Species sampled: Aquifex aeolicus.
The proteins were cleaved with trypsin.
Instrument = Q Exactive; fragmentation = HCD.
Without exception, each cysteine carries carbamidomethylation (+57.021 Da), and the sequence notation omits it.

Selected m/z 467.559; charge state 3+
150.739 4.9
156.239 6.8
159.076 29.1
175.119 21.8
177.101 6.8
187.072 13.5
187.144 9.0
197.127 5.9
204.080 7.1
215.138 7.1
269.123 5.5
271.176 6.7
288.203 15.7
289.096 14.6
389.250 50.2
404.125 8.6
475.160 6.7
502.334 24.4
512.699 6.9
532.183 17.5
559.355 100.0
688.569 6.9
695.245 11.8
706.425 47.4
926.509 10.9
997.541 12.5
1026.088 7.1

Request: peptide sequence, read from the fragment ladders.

Taking the precursor at m/z 467.559 with its charge of 3+, we get a neutral mass of 1399.655 Da.

y ions in order from the C-terminus, measured from water plus a proton (19.018):
y1 175.119: +156.101 = R
y2 288.203: +113.084 = L/I
y3 389.250: +101.047 = T
y4 502.334: +113.084 = L/I
y5 559.355: +57.021 = G
y6 706.425: +147.070 = F
y8 926.509: +220.084 = a gap that fits G + Y (order open)
y9 997.541: +71.032 = A
Mass difference, last y ion to MH+: 403.12 = an unresolved gap

For the b series, read from the N-terminus and start from a proton (1.007):
b 187.072: +186.065 = a gap that fits W, or A + D, or E + G (order open)
b 404.125: +217.053 = a gap that fits C(+57.02) + G (order open)
b 475.160: +71.035 = A
b 532.183: +57.023 = G
b 695.245: +163.062 = Y

Reading, N- to C-terminus: [gap 186.065][gap 217.053]AGYFGLTLR (unresolved stretches are given as masses). L stands for leucine or isoleucine, which have the same mass.

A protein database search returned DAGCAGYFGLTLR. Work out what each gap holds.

- DA: calculated 186.064, observed 186.065
- GC(cam): calculated 217.052, observed 217.053
Calculated mass 1399.655 Da; observed 1399.655 Da.

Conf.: near certain, 99%
Peaks accounted for:
559.355: y5
389.250: y3
706.425: y6
159.076: a2
502.334: y4
175.119: y1
532.183: b6
288.203: y2
289.096: int. AGC
187.072: b2
997.541: y9
695.245: b7
926.509: y8
187.144: int. LT-28
404.125: b4
215.138: int. LT
271.176: y2-17
475.160: b5
197.127: int. LT-18